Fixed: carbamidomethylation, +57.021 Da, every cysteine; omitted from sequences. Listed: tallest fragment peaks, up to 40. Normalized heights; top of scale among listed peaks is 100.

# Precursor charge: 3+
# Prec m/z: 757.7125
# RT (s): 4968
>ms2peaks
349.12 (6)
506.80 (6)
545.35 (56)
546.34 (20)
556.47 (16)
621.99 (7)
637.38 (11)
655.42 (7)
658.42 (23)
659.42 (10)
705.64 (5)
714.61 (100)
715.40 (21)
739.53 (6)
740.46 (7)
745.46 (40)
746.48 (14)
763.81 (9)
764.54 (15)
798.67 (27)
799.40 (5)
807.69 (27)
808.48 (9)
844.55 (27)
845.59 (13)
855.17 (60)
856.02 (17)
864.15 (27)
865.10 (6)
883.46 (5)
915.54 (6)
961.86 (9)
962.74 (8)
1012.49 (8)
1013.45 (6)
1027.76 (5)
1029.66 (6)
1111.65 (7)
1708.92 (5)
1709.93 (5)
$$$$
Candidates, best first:
1. (+26.02)-MADPTIVEEVMNAVSIPVMAK [55%]
Neutral mass: 2270.116 Da
Fragment annotation:
* 349.12 = y3
* 545.35 = y5
* 546.34 = y5 iso1
* 556.47 = b10++
* 637.38 = b6-H2O
* 655.42 = b6
* 658.42 = y6
* 659.42 = y6 iso1
* 714.61 = b13++
* 745.46 = y7
* 746.48 = y7 iso1
* 763.81 = b14++
* 798.67 = b15-H2O++
* 807.69 = b15++
* 844.55 = y8
* 845.59 = y8 iso1
* 855.17 = b16-H2O++
* 864.15 = b16++
* 883.46 = b8
* 915.54 = y9
* 961.86 = b18++
* 1012.49 = b9
* 1013.45 = b9 iso1
* 1027.76 = b19++
* 1029.66 = y10
* 1111.65 = b10
* 1708.92 = b16-H2O
* 1709.93 = b16-NH3

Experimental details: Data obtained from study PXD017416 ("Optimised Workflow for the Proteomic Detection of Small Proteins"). Biological source: Bacillus subtilis subsp. subtilis str. 168. Experimental condition: strain: 168 trp+; material: cells (intracellular proteins); extract: Arg-C digest; method: LTQ Orbitrap Elite, CID. How were the ions fragmented? By CID. Expect fragment mass errors of up to 0.5 m/z.